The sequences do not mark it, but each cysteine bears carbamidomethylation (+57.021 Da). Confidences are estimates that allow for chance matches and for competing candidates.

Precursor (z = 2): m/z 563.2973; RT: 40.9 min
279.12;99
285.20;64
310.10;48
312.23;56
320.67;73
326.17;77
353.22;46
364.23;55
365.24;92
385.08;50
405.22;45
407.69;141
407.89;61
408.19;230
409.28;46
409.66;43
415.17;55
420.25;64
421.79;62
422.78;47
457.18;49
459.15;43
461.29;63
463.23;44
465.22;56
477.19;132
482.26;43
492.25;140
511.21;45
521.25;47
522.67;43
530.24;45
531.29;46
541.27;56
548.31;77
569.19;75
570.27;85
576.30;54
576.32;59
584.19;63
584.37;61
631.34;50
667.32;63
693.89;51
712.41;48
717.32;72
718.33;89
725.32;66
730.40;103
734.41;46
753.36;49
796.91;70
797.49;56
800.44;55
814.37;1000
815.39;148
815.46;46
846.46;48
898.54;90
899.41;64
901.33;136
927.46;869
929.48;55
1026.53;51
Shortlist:
* VVLPLDHGFE [0.45]
Matched peaks: 717.32 -> y6 | 814.37 -> y7 | 407.69 -> y7++ | 927.46 -> y8 | 1026.53 -> y9 | 312.23 -> b3 | 409.28 -> b4 | 457.18 -> int. DHGF | 463.23 -> int. PLDH | 667.32 -> int. PLDHGF

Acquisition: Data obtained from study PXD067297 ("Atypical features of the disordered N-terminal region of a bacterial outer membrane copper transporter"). Biological source: Caulobacter vibrioides NA1000. Sample conditions: strain: NA1000; medium: PYE. Proteolysis was carried out with trypsin. The measurements were made on timsTOF Pro.